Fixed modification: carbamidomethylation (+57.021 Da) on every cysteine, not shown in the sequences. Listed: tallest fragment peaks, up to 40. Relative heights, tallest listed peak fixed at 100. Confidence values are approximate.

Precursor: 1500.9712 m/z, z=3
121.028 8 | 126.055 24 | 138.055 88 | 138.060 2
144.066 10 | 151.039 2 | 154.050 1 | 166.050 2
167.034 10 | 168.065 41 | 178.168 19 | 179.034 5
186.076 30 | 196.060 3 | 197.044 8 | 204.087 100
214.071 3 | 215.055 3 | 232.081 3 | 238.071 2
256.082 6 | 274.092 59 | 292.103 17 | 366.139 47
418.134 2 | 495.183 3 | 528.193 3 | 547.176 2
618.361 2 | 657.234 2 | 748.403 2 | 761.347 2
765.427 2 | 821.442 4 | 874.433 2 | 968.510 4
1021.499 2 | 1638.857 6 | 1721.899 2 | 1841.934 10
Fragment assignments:
m/z 618.361: y5
m/z 765.427: y6
m/z 761.347: b7
m/z 874.433: b8
m/z 1021.499: b9
m/z 748.403: y6-NH3
m/z 138.055: HexNAc fragment oxonium
m/z 144.066: HexNAc fragment oxonium
m/z 168.065: HexNAc-2H2O oxonium
m/z 186.076: HexNAc-H2O oxonium
m/z 204.087: HexNAc oxonium
m/z 274.092: NeuAc-H2O oxonium
m/z 292.103: NeuAc oxonium
m/z 366.139: HexHexNAc oxonium
m/z 528.193: Hex2HexNAc oxonium
m/z 657.234: HexHexNAcNeuAc oxonium
m/z 1638.857: Y0
m/z 1841.934: Y1
Best hit: MTQESALIFPFLNK with an N-glycan of about 2862 Da, composition not settled (confidence 0.90)

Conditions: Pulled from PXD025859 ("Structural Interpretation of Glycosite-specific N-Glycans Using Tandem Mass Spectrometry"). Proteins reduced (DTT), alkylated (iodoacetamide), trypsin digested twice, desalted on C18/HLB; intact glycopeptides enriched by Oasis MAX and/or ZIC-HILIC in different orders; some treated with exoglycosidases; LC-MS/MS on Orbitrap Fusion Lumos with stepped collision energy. Conditions of this sample: organism: Mus musculus; material: brain; treatment: untreated; extract: C18 desalting, MAX then HILIC glycopeptide enrichment. The digesting enzyme was trypsin. Acquisition details: instrument Orbitrap Fusion Lumos, fragmentation HCD.